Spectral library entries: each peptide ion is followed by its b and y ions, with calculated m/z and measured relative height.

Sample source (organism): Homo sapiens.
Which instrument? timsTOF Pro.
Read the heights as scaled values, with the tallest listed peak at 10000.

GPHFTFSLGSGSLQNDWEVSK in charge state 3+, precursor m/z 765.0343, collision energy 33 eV
234.1448 | 5771 = y2+
333.2133 | 4280 = y3+
439.2061 | 4182 = y7++
439.2088 | 3845 = b4+
462.2558 | 3030 = y4+
503.2354 | 2981 = y8++
540.2565 | 3030 = b5+
544.7616 | 10000 = b11++
559.7775 | 5239 = y9++
588.2776 | 5864 = b12++
603.2935 | 3750 = y10++
631.8042 | 4807 = y11++
644.8196 | 4182 = b13++
648.3351 | 4038 = y5+
687.3250 | 3511 = b6+
703.8309 | 7598 = y13++
708.8489 | 4136 = b14++
763.3621 | 3364 = y6+
765.8704 | 5098 = b15++
774.3569 | 4470 = b7+
823.3839 | 2452 = b16++
877.4050 | 9424 = y7+
877.4232 | 1731 = y16++
887.4410 | 3125 = b8+
944.4625 | 4807 = b9+
980.9448 | 5674 = b18++
1005.4636 | 5479 = y8+
1030.4790 | 4375 = b19++
1031.4945 | 3894 = b10+
1088.5160 | 3511 = b11+
1118.5371 | 3943 = y20++
1118.5476 | 3318 = y9+
1175.5480 | 1538 = b12+
1205.5797 | 3989 = y10+
1288.6321 | 2307 = b13+
1349.6332 | 2115 = y12+
1406.6547 | 2212 = y13+
1416.6907 | 2837 = b14+

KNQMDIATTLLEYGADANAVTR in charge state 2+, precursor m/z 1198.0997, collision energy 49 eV
276.1666 | 10000 = y2+
446.2722 | 2389 = y4+
560.3151 | 7080 = y5+
617.2712 | 7256 = b5+
631.3522 | 6636 = y6+
730.3552 | 5840 = b6+
746.3792 | 5308 = y7+
874.4377 | 7432 = y9+
902.4400 | 6724 = b8+
1279.6277 | 4070 = y12+
1392.7118 | 6636 = y13+

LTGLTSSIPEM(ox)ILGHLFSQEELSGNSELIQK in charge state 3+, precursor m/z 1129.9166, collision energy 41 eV
275.1714 | 7212 = y2+
385.2445 | 6191 = b4+
486.2922 | 5308 = b5+
573.3243 | 4897 = b6+
717.4141 | 5034 = y6+
773.4404 | 5576 = b8+
870.4931 | 5645 = b9+
888.4785 | 4558 = y8+
913.9897 | 8911 = b17++
975.5106 | 3469 = y9+
1021.5350 | 10000 = b19++
1086.0563 | 5239 = b20++
1088.5946 | 4353 = y10+
1150.5776 | 5034 = b21++
1207.1196 | 8096 = b22++
1217.6372 | 2313 = y11+
1308.1547 | 3877 = y23++

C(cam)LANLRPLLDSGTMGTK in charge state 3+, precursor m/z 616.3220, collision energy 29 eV
274.1220 | 4790 = b2+
341.1654 | 10000 = y7++
345.1591 | 5029 = b3+
436.2224 | 5088 = y4+
459.2020 | 4971 = b4+
560.2894 | 539 = y11++
572.2861 | 4131 = b5+
594.2916 | 4612 = y6+
638.3399 | 4011 = y12++
694.8820 | 6167 = y13++
751.9034 | 5088 = y14++
787.4219 | 7188 = y15++
796.3505 | 4250 = y8+
843.9640 | 4072 = y16++
850.9266 | 4551 = b16++
909.4346 | 4250 = y9+

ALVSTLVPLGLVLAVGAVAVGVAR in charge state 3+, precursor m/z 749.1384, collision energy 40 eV
284.1969 | 5701 = b3+
402.2459 | 8412 = y4+
585.3607 | 7104 = b6+
671.4199 | 5233 = y7+
684.4291 | 8317 = b7+
732.9667 | 10000 = y16++
742.4570 | 2524 = y8+
799.4785 | 2057 = y9+
898.5469 | 7290 = y10+
951.5873 | 4394 = b10+

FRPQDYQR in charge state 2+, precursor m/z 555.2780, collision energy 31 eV
466.2408 | 10000 = y3+
529.2881 | 3071 = b4+
581.2678 | 4883 = y4+
644.3151 | 6221 = b5+
806.3792 | 6143 = y6+
807.3784 | 4016 = b6+

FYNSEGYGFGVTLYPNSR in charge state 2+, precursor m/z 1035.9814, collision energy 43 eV
262.1510 | 10000 = y2+
311.1390 | 5972 = b2+
425.1819 | 4629 = b3+
473.2467 | 2825 = y4+
512.2140 | 1991 = b4+
636.3100 | 7363 = y5+
641.2566 | 3240 = b5+
698.2780 | 2686 = b6+
749.3940 | 4028 = y6+
850.4418 | 4307 = y7+
918.3629 | 3936 = b8+
949.5101 | 3425 = y8+
1006.5316 | 2454 = y9+
1065.4313 | 1111 = b9+
1122.4528 | 3472 = b10+
1210.6215 | 2454 = y11+
1435.6528 | 2177 = b13+
1598.7162 | 2407 = b14+

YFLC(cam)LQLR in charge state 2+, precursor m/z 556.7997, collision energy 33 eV
288.2030 | 3306 = y2+
311.1390 | 513 = b2+
529.3456 | 4246 = y4+
689.3763 | 6812 = y5+
802.4604 | 10000 = y6+
949.5288 | 2023 = y7+

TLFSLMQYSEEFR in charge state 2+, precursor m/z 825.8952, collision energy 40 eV
215.1390 | 6050 = b2+
322.1874 | 6816 = y2+
362.2074 | 10000 = b3+
449.2395 | 5859 = b4+
451.2299 | 3313 = y3+
562.3235 | 6113 = b5+
580.2725 | 4204 = y4+
667.3046 | 9556 = y5+
693.3640 | 4585 = b6+
821.4226 | 4778 = b7+
830.3679 | 3440 = y6+
958.4265 | 5859 = y7+
1089.4669 | 6499 = y8+
1202.5510 | 8726 = y9+
1289.5830 | 6499 = y10+
1436.6515 | 3567 = y11+

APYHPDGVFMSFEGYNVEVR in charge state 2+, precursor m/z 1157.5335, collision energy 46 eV
469.2194 | 9868 = b4+
681.2991 | 9736 = b6+
836.4261 | 9473 = y7+
837.3890 | 10000 = b8+
965.4687 | 6709 = y8+
1330.6096 | 8945 = y11+